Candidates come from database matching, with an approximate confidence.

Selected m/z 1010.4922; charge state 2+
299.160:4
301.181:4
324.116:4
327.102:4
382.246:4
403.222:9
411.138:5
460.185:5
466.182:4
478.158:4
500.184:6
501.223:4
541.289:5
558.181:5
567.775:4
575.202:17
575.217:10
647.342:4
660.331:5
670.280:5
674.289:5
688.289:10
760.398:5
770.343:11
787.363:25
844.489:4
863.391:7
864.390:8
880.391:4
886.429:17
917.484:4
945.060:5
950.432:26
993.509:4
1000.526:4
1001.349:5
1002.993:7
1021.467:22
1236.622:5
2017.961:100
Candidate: C(cam)IAN(deam)DIVVIASGC(cam)SAQAAAK (strong)
PTMs: carbamidomethylation on C1, deamidation on N4 and carbamidomethylation on C13; Theoretical neutral mass: 2018.9765 Da; Precursor mass error: -3.3 ppm; Bond coverage: 8 of 19; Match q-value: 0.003; Neutral mass: 2018.970 Da; Order not shown by the fragments: C1-N4, G12-K20
Fragment assignments: y10 (950.432), b7 (787.363), y11 (1021.467), b8 (886.429), b7-NH3 (770.343), b5 (575.217), b6 (688.289), y9 13C (864.390), y9 (863.391), b5-NH3 (558.181), b4 (460.185), b6-H2O (670.280), y12^2 (567.775)

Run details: enzyme=trypsin.